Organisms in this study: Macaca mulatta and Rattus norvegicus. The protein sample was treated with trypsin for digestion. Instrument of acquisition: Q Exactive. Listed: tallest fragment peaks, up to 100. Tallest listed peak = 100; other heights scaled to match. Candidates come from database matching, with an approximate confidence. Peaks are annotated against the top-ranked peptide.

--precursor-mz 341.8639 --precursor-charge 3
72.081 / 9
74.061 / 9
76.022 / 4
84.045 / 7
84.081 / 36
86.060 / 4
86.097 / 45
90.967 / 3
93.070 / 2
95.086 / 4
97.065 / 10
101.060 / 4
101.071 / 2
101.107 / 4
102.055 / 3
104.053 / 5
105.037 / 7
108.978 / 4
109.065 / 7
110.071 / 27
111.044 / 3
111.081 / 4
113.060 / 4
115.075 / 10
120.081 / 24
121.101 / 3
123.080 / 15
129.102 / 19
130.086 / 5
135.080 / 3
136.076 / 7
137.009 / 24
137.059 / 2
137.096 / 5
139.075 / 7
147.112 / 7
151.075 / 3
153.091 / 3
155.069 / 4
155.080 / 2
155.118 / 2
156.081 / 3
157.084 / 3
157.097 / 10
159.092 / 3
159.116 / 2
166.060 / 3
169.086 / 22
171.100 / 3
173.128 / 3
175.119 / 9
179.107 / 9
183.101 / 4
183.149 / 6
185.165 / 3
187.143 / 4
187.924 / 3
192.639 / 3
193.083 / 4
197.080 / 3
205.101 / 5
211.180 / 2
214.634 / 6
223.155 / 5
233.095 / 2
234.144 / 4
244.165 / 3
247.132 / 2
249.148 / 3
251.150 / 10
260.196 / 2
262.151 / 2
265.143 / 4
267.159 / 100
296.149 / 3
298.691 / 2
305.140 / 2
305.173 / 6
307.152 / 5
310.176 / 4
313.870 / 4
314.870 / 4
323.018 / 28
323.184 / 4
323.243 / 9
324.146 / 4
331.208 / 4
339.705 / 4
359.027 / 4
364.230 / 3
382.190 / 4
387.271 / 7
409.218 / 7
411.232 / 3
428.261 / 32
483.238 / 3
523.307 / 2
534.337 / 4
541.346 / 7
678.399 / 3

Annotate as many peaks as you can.
y1 +R at 175.119, y3 +GV at 331.208, y4 +P at 428.261, y4 2+ at 214.634, y5 +I at 541.346, y6 +H at 678.399, y6 2+ at 339.705, b2 +TM at 233.095, b4 +IH at 483.238, y4-NH3 at 411.232, a1 at 74.061, a2 at 205.101, internal IHI at 364.230, internal MIH at 382.190, immonium V at 72.081, immonium L/I at 86.097, immonium M at 104.053, immonium H at 110.071

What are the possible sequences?
* TMIHIPGVR (near certain, 99%)

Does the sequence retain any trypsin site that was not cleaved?
Zero missed sites.

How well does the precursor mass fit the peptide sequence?
+0.3 ppm, based on a calculated m/z of 341.8638.

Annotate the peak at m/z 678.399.
m/z 678.399 is due to y6, that is, the last 6 residues (HIPGVR), charge 1+.

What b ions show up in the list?
b2 and b4.